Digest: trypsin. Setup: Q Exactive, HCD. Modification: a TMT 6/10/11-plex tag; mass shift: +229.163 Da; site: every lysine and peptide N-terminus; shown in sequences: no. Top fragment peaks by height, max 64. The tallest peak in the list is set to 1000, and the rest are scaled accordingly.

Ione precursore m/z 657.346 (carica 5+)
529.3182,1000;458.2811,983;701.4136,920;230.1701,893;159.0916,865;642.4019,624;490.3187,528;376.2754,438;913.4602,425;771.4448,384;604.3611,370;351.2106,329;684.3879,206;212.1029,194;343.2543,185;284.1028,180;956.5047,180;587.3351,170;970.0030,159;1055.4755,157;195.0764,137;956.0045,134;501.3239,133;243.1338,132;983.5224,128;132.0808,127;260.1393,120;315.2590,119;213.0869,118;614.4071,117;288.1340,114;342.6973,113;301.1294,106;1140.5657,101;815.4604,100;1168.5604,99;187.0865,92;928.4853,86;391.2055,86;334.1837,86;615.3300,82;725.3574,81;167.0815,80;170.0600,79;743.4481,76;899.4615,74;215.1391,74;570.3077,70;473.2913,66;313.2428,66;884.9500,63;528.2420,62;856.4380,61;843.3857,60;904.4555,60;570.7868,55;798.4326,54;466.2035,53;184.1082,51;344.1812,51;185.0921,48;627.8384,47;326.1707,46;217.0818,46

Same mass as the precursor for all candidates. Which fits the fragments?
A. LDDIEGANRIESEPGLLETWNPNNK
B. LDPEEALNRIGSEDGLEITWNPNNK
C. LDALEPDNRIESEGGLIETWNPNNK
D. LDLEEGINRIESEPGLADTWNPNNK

Option C. Matched fragment ions of the b and y series: 11 for A, 12 for B, 16 for C and 8 for D.

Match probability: 99%
Labelled peaks:
| m/z | ion |
|---|---|
| 159.0916 | imm. W |
| 184.1082 | internal NP-CO |
| 185.0921 | internal PD-CO |
| 212.1029 | internal NP |
| 213.0869 | internal PD |
| 215.1391 | internal LE-CO |
| 217.0818 | internal ES |
| 230.1701 | tag ion |
| 243.1338 | internal LE |
| 260.1393 | internal TW-CO |
| 288.1340 | internal TW |
| 301.1294 | internal WN |
| 315.2590 | a1 |
| 326.1707 | internal IET-H2O |
| 342.6973 | y4-NH3 2+ |
| 343.2543 | b1 |
| 344.1812 | internal IET |
| 351.2106 | y4 2+ |
| 376.2754 | y1 |
| 458.2811 | b2 |
| 473.2913 | y2-NH3 |
| 490.3187 | y2 |
| 501.3239 | a3 |
| 529.3182 | b3 |
| 587.3351 | y3-NH3 |
| 604.3611 | y3 |
| 614.4071 | a4 |
| 642.4019 | b4 |
| 684.3879 | y4-NH3 |
| 701.4136 | y4 |
| 725.3574 | internal PDNRIE |
| 743.4481 | a5 |
| 771.4448 | b5 |
| 798.4326 | y5-NH3 |
| 815.4604 | y5 |
| 856.4380 | b13 2+ |
| 884.9500 | b14 2+ |
| 904.4555 | b15-H2O 2+ |
| 913.4602 | b15 2+ |
| 970.0030 | b16 2+ |
| 983.5224 | b7 |